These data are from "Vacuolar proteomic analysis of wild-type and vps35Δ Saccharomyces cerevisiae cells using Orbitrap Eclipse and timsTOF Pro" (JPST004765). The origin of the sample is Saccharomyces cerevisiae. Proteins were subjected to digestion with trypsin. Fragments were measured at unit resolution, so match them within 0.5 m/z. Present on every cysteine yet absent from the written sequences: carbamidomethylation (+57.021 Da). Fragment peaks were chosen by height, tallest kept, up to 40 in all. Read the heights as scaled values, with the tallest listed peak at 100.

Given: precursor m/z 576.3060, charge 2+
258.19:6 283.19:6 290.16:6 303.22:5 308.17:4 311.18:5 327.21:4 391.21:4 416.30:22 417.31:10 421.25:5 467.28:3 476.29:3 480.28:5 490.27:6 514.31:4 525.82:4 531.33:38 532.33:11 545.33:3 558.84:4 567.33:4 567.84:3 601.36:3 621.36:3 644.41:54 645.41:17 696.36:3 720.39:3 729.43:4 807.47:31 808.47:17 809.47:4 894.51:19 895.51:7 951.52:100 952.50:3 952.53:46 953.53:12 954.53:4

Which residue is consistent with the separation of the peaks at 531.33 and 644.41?
The gap is 113.08, which matches leucine or isoleucine (L/I), residue mass 113.08.

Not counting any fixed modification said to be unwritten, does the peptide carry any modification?
No, none to report.

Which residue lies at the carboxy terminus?
R (arginine).

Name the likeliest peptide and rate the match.
TVGSYLDLAGR
Reliability: 99%

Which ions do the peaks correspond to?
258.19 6 b3
283.19 6 ?
290.16 6 ?
303.22 5 y3
308.17 4 ?
311.18 5 ?
327.21 4 b4-H2O
391.21 4 ?
416.30 22 y4
417.31 10 ?
421.25 5 ?
467.28 3 ?
476.29 3 y9++
480.28 5 a5
490.27 6 b5-H2O
514.31 4 y5-NH3
525.82 4 y10++
531.33 38 y5
532.33 11 y5 isotope
545.33 3 ?
558.84 4 ?
567.33 4 parent-H2O++
567.84 3 ?
601.36 3 ?
621.36 3 b6
644.41 54 y6
645.41 17 y6 isotope
696.36 3 ?
720.39 3 ?
729.43 4 ?
807.47 31 y7
808.47 17 y7 isotope
809.47 4 ?
894.51 19 y8
895.51 7 y8 isotope
951.52 100 y9
952.50 3 y9 isotope
952.53 46 ?
953.53 12 ?
954.53 4 ?

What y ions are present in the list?
y3, y4, y5, y6, y7, y8, y9 and y10.